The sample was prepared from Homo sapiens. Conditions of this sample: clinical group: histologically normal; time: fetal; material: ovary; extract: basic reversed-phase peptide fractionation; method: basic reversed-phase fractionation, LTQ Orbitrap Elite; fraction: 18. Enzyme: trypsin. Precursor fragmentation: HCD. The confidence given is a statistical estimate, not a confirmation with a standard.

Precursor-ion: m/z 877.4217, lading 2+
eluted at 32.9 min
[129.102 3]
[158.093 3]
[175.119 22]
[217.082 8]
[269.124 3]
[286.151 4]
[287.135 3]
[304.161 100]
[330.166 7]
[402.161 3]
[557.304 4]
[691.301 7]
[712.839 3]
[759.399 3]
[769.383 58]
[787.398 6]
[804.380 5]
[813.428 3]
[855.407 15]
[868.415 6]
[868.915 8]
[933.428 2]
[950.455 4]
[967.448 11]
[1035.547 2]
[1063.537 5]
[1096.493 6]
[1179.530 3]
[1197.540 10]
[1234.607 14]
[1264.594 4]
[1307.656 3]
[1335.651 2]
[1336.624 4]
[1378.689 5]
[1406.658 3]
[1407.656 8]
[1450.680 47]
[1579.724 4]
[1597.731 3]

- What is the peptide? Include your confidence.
  TDIARTEYLSNADER
Conf.: very high, 99%
Alternative assignments: none

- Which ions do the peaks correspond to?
  y(2) 304.161 | y(13)²⁺ 769.383 | b(13) 1450.680 | y(1) 175.119 | y(8) 967.448 | y(10) 1197.540 | b(2) 217.082 | precursor-NH3²⁺ 868.915 | y(12)-NH3 1407.656 | b(3) 330.166 | y(6) 691.301 | precursor-H2O²⁺ 868.415 | y(9) 1096.493 | b(7) 787.398 | y(7) 804.380 | b(9) 1063.537 | y(2)-H2O 286.151 | b(14) 1579.724 | y(11)-NH3 1336.624 | b(5) 557.304 | b(8) 950.455 | a(12) 1307.656 | y(2)-NH3 287.135 | y(12)²⁺ 712.839 | a(7) 759.399 | y(12)-H2O 1406.658 | y(3)-NH3 402.161 | y(1)-NH3 158.093 | y(10)-H2O 1179.530 | b(8)-NH3 933.428 | b(12) 1335.651 | a(9) 1035.547

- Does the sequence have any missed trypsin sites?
  Missed cleavages: 1; C-terminal to R5.

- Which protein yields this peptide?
  Cytoplasmic dynein 1 heavy chain 1 (DYNC1H1, Q14204), residues 3545 to 3559.